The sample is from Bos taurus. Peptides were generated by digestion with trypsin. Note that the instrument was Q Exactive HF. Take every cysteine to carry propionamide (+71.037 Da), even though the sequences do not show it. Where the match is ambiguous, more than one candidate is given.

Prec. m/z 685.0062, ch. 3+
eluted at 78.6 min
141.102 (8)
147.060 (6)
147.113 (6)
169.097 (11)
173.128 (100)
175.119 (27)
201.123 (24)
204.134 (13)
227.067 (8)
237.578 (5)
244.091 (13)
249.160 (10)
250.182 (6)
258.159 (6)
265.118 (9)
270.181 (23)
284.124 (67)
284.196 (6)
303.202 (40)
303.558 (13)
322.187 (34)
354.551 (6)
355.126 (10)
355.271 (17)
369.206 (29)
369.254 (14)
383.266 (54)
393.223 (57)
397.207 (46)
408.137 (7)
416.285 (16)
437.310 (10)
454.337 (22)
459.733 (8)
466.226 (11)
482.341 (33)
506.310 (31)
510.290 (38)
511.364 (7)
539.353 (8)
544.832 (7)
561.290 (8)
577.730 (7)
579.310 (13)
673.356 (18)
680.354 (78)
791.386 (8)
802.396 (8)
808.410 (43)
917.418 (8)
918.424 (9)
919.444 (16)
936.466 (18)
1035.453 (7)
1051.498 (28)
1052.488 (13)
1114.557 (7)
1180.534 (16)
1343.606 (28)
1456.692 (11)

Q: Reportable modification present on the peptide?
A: Nope.

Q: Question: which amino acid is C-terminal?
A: Arginine [R].

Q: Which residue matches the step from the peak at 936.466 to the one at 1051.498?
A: Measured gap 115.032 versus residue mass 115.027: a match to aspartate (D).

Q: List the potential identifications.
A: SLPADILYEDQQCLAFR 99%

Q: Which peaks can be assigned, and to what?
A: int. PA-CO at 141.102, int. PA at 169.097, a2 at 173.128, y1 at 175.119, b2 at 201.123, int. DQ at 244.091, a3 at 270.181, int. PAD at 284.124, y2 at 322.187, y3 at 393.223, int. LPAD at 397.207, int. YED at 408.137, b5-H2O at 466.226, y4 at 506.310, int. PADIL at 510.290, b6-H2O at 579.310, int. PADILY at 673.356, y5 at 680.354, y6-NH3 at 791.386, y6 at 808.410, y15-NH3++ at 918.424, y7-NH3 at 919.444, y7 at 936.466, y8 at 1051.498, y9 at 1180.534, y10 at 1343.606, y11 at 1456.692